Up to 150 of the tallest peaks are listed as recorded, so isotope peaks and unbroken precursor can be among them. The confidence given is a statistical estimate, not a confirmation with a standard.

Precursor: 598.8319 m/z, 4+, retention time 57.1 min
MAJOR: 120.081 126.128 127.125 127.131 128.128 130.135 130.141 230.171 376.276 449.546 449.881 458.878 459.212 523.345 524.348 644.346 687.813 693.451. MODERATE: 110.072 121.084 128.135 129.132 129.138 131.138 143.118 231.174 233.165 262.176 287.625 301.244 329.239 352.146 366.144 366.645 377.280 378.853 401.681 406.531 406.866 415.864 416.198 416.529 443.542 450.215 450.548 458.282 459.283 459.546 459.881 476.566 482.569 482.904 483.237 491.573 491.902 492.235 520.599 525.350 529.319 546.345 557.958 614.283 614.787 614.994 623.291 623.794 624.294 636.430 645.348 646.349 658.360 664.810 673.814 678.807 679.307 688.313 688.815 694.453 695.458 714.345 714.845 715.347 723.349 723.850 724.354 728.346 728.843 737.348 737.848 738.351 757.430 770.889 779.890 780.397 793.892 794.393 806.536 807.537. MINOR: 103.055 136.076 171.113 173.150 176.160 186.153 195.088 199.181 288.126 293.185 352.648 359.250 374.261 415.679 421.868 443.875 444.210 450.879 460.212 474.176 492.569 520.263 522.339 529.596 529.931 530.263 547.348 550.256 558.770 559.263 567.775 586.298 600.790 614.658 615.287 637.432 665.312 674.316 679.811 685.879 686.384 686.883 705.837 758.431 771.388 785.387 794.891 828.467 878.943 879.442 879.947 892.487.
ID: unassigned
Neutral mass: 2391.298 Da

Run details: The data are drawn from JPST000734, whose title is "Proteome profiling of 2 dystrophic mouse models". The biological source of the sample is Mus musculus. Experimental condition: strain: C57BL/6 background; material: tibialis anterior muscle; health: mixed: healthy and Duchenne muscular dystrophy models; time: 16 weeks of age; multiplexed genotypes: wild type, mdx, mdx52 (3 mice each); fraction: IEF fraction 54. Cleavage enzyme: trypsin. Fragmentation: HCD; instrument: Q Exactive.